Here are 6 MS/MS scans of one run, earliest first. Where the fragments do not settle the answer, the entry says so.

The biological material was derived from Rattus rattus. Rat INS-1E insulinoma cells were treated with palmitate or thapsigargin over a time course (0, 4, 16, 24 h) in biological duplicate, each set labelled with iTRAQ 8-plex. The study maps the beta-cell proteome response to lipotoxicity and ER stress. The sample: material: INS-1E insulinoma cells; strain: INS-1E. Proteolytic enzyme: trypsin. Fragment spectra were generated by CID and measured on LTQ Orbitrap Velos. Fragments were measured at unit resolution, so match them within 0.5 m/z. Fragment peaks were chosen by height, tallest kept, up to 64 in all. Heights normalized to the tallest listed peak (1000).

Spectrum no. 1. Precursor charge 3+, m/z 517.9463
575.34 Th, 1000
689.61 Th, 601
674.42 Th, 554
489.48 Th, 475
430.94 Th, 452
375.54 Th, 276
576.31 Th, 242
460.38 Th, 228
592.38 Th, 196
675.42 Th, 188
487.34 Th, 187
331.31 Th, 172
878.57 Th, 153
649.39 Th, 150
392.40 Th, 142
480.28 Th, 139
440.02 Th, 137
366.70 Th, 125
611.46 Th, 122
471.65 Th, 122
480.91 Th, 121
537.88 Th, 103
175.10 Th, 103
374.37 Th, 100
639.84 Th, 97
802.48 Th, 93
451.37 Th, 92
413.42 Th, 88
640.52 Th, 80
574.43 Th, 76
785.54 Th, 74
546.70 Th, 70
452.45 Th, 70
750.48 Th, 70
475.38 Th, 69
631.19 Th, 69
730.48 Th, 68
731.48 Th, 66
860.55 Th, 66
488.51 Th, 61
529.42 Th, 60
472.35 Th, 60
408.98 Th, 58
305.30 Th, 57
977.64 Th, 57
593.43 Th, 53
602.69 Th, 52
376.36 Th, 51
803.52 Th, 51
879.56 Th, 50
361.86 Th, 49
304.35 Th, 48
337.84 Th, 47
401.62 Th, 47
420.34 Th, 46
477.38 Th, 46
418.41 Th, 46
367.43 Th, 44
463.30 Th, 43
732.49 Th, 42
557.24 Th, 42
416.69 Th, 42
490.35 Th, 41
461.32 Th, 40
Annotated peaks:
m/z 175.10: y1 +R
m/z 331.31: y3 +GV
m/z 460.38: y4 +E
m/z 575.34: y5 +D
m/z 674.42: y6 +V
m/z 337.84: y6²⁺
m/z 802.48: y7 +Q
m/z 480.91: y9²⁺ +GT
m/z 392.40: b1 +[iTRAQ8plex]-S
m/z 592.38: b3 +LS
m/z 649.39: b4 +G
m/z 750.48: b5 +T
m/z 878.57: b6 +Q
m/z 440.02: b6²⁺
m/z 977.64: b7 +V
m/z 489.48: b7²⁺
m/z 611.46: b9²⁺ +DE
m/z 639.84: b10²⁺ +G
m/z 689.61: b11²⁺ +V
m/z 487.34: b2-H2O
m/z 574.43: b3-H2O
m/z 860.55: b6-H2O
m/z 430.94: b6-H2O²⁺
m/z 537.88: b8-H2O²⁺
m/z 477.38: a2
m/z 461.32: y4 isotope
m/z 488.51: b2-H2O isotope
m/z 576.31: y5 isotope
m/z 593.43: b3 isotope
m/z 675.42: y6 isotope
m/z 803.52: y7 isotope
m/z 879.56: b6 isotope
Call: [iTRAQ8plex]-SLSGTQVDEGVR (0.99)

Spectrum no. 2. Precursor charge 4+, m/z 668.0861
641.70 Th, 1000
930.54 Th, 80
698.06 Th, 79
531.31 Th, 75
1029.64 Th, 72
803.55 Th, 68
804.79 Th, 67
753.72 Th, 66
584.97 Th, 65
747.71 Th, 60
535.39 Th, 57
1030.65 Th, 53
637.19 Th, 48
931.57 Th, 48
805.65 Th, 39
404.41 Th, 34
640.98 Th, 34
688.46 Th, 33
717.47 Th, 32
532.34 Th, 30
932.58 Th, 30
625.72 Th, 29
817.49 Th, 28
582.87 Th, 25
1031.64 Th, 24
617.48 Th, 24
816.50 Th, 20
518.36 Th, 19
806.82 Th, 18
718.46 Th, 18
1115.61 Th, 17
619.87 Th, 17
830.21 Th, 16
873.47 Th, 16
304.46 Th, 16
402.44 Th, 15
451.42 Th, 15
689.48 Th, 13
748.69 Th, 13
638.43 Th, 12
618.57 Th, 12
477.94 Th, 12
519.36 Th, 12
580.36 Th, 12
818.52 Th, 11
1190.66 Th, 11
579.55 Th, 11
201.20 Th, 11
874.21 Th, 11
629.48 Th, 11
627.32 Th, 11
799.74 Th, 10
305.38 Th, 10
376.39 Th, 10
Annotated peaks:
m/z 698.06: b10²⁺
m/z 641.70: b14³⁺
Call: [iTRAQ8plex]-M[Oxidation]GANNLERMGLERMGANSLER (0.35); else [iTRAQ8plex]-HSDPWGRQDQQQPDRPFNR isolated at M+1 (0.25)

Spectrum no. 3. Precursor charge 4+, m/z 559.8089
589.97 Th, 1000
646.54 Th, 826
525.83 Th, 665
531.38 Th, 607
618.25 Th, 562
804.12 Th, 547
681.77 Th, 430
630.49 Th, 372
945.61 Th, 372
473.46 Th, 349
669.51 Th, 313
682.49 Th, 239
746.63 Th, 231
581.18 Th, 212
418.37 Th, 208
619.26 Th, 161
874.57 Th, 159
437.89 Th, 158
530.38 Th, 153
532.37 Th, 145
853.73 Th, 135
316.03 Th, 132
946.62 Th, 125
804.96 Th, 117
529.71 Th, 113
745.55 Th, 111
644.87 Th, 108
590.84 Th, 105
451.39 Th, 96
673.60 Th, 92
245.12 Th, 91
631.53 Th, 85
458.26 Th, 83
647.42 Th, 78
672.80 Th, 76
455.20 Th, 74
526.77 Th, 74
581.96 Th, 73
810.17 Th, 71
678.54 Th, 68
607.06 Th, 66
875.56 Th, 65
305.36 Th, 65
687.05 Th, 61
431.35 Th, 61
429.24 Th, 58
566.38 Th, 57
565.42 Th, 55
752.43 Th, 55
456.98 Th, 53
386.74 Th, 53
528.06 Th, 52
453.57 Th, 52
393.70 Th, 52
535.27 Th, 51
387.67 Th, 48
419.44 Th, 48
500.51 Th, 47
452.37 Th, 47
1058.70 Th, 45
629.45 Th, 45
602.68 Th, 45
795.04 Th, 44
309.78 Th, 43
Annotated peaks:
m/z 458.26: y4
m/z 618.25: y5 +C[Carbamidomethyl]
m/z 309.78: y5²⁺
m/z 525.83: y6²⁺ +K[iTRAQ8plex]
m/z 589.97: y7²⁺ +Q
m/z 646.54: y8²⁺ +I
m/z 681.77: y9²⁺ +A
m/z 746.63: y10²⁺ +E
m/z 804.12: y11²⁺ +D
m/z 853.73: y12²⁺ +V
m/z 418.37: b1 +[iTRAQ8plex]-L
m/z 531.38: b2 +L
m/z 630.49: b3 +V
m/z 745.55: b4 +D
m/z 874.57: b5 +E
m/z 437.89: b5²⁺
m/z 945.61: b6 +A
m/z 473.46: b6²⁺
m/z 1058.70: b7 +I
m/z 529.71: b7²⁺
m/z 810.17: b9²⁺ +QK[iTRAQ8plex]
m/z 419.44: b1 isotope
m/z 532.37: b2 isotope
m/z 619.26: y5 isotope
m/z 631.53: b3 isotope
m/z 875.56: b5 isotope
m/z 946.62: b6 isotope
Call: [iTRAQ8plex]-LLVDEAIQK[iTRAQ8plex]C[Carbamidomethyl]D[Dehydrated]GER (0.65); else [iTRAQ8plex]-LLVDEAIQK[iTRAQ8plex]C[Carbamidomethyl]DGE[Dehydrated]R (0.25)

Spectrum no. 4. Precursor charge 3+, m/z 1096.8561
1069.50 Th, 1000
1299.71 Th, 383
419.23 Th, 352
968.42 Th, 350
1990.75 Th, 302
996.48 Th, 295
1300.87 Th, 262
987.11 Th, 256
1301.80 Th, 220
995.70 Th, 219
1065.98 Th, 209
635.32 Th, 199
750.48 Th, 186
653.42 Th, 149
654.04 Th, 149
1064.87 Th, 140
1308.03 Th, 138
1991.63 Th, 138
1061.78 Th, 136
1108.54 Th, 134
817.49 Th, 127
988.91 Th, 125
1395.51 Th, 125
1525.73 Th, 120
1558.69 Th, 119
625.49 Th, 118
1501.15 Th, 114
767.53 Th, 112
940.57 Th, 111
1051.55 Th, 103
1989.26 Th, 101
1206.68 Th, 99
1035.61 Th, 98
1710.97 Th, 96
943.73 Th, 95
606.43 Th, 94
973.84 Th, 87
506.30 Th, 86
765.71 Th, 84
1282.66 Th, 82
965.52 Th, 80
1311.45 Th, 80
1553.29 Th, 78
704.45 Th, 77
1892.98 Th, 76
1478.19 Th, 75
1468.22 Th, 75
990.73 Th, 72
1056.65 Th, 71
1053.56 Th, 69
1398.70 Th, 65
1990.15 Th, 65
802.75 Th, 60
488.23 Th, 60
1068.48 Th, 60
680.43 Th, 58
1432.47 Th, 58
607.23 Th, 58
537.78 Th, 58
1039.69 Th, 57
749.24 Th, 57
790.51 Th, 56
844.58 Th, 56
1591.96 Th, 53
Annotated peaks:
m/z 1311.45: y10
m/z 1892.98: y16
m/z 995.70: y17²⁺ +P
m/z 537.78: b9²⁺
m/z 1299.71: b12 +PGA
m/z 1056.65: b9-H2O
m/z 1282.66: b12-NH3
m/z 1300.87: b12 isotope
Call: [iTRAQ8plex]-QAQVATGGGPGAPPGSQPDYSAAW[Dioxidation]AEYYR (0.35)

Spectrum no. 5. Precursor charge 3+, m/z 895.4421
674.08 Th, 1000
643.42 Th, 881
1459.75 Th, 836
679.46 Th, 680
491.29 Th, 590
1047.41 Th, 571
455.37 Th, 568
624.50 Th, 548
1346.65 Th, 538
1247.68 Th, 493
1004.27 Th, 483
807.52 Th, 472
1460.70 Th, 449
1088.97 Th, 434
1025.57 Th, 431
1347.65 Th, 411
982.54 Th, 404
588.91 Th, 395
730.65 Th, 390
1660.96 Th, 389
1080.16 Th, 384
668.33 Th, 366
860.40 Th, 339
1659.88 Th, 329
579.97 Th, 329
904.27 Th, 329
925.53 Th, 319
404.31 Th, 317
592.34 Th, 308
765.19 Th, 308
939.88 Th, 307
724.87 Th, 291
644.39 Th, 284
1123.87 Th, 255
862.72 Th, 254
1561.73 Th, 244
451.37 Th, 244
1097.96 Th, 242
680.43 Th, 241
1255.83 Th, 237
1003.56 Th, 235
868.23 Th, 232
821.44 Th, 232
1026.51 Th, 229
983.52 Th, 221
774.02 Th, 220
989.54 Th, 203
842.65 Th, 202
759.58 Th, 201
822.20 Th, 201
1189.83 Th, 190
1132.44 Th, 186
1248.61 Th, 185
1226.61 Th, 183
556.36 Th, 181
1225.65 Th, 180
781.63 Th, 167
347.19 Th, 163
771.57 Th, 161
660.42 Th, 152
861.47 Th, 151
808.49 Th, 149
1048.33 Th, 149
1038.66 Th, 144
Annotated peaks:
m/z 404.31: y3 +TQR
m/z 491.29: y4 +S
m/z 592.34: y5 +T
m/z 679.46: y6 +S
m/z 807.52: y7 +Q
m/z 1025.57: y9 +M[Oxidation]A
m/z 1225.65: y11 +SI
m/z 925.53: b5
m/z 982.54: b6 +G
m/z 1247.68: b9 +PPA
m/z 1346.65: b10 +V
m/z 1459.75: b11 +L
m/z 730.65: b11²⁺
m/z 774.02: b12²⁺ +S
m/z 1659.88: b13 +I
m/z 904.27: b14²⁺ +M[Oxidation]
m/z 939.88: b15²⁺ +A
m/z 1003.56: b16²⁺ +Q
m/z 1047.41: b17²⁺ +S
m/z 1097.96: b18²⁺ +T
m/z 1255.83: b21²⁺ +STQ
m/z 765.19: b12-H2O²⁺
m/z 821.44: b13-H2O²⁺
m/z 680.43: y6 isotope
m/z 808.49: y7 isotope
m/z 983.52: b6 isotope
m/z 1026.51: y9 isotope
m/z 1248.61: b9 isotope
m/z 1347.65: b10 isotope
m/z 1460.70: b11 isotope
m/z 1660.96: b13 isotope
Call: [iTRAQ8plex]-GW[Dioxidation]ETDGPPAVLSIM[Oxidation]AQSTSTQR (0.85)

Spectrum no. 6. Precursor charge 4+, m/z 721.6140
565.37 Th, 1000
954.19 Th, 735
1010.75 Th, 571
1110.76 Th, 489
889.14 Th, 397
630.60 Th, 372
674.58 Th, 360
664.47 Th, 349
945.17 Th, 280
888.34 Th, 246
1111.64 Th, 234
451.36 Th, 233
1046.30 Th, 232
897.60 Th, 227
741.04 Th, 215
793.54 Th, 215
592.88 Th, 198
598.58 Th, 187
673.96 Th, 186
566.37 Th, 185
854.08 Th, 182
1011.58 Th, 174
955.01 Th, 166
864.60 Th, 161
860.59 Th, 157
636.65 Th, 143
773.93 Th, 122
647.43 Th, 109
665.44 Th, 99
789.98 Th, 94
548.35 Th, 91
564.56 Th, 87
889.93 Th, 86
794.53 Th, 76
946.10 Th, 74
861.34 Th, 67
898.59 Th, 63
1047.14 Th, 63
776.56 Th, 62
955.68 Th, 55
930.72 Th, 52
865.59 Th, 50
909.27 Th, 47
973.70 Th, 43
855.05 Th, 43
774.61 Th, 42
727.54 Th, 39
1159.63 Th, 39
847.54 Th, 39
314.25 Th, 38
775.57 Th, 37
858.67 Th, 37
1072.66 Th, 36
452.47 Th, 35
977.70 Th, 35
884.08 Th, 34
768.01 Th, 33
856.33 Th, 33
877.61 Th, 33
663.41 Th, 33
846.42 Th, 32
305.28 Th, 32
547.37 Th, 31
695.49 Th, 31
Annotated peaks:
m/z 451.36: y1 +K[iTRAQ8plex]
m/z 565.37: y2 +N
m/z 664.47: y3 +V
m/z 793.54: y4 +E
m/z 864.60: y5 +A
m/z 977.70: y6 +L
m/z 789.98: b13²⁺
m/z 854.08: b14²⁺ +Q
m/z 897.60: b15²⁺ +S
m/z 954.19: b16²⁺ +L
m/z 1010.75: b17²⁺ +L
m/z 1046.30: b18²⁺ +A
m/z 1110.76: b19²⁺ +E
m/z 547.37: y2-H2O
m/z 548.35: y2-NH3
m/z 647.43: y3-NH3
m/z 776.56: y4-NH3
m/z 847.54: y5-NH3
m/z 945.17: b16-H2O²⁺
m/z 888.34: y13²⁺ or b15-H2O²⁺
m/z 452.47: y1 isotope
m/z 566.37: y2 isotope
m/z 665.44: y3 isotope
m/z 794.53: y4 isotope
m/z 865.59: y5 isotope
Call: [iTRAQ8plex]-C[Carbamidomethyl]SGN[Deamidated]GGGDVHQGFQSLLAEVNK[iTRAQ8plex] (0.70); else [iTRAQ8plex]-C[Carbamidomethyl]SGNGGGDVHQ[Deamidated]GFQSLLAEVNK[iTRAQ8plex] (0.20); else [iTRAQ8plex]-C[Carbamidomethyl]SGNGGGDVHQGFQ[Deamidated]SLLAEVNK[iTRAQ8plex] (0.05)